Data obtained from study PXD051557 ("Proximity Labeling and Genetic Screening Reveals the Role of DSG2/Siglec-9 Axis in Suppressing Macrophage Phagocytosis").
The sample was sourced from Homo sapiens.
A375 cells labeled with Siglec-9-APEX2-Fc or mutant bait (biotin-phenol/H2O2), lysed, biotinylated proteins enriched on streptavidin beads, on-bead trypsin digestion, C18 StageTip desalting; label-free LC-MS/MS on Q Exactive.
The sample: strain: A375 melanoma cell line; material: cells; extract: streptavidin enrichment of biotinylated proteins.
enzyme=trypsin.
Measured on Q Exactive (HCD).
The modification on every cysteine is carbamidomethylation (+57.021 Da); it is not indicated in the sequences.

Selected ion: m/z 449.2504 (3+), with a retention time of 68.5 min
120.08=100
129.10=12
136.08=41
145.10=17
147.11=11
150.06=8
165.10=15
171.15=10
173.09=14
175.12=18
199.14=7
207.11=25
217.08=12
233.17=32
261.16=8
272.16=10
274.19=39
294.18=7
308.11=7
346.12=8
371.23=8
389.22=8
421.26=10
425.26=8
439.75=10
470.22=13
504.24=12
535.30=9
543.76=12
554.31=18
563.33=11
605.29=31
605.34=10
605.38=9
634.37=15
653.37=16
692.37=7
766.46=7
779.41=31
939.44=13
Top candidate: TAVVVGTITDDVR (confidence 99%)
Monoisotopic mass: 1344.7249 Da
Explained intensity: 24%
Protein: Large ribosomal subunit protein eL18 (RPL18, Q07020)
Location: 79-91
Observed mass: 1344.729 Da
Order not fixed by the main ion series: T1-A2, V5-I8
Annotation:
120.08=100 ?
129.10=12 ?
136.08=41 ?
145.10=17 a2
147.11=11 ?
150.06=8 ?
165.10=15 ?
171.15=10 ?
173.09=14 b2
175.12=18 y1
199.14=7 ?
207.11=25 ?
217.08=12 ?
233.17=32 ?
261.16=8 ?
272.16=10 b3
274.19=39 y2
294.18=7 ?
308.11=7 ?
346.12=8 ?
371.23=8 b4
389.22=8 y3
421.26=10 ?
425.26=8 ?
439.75=10 ?
470.22=13 ?
504.24=12 y4
535.30=9 ?
543.76=12 ?
554.31=18 ?
563.33=11 ?
605.29=31 y5
605.34=10 ?
605.38=9 ?
634.37=15 ?
653.37=16 ?
692.37=7 ?
766.46=7 ?
779.41=31 ?
939.44=13 ?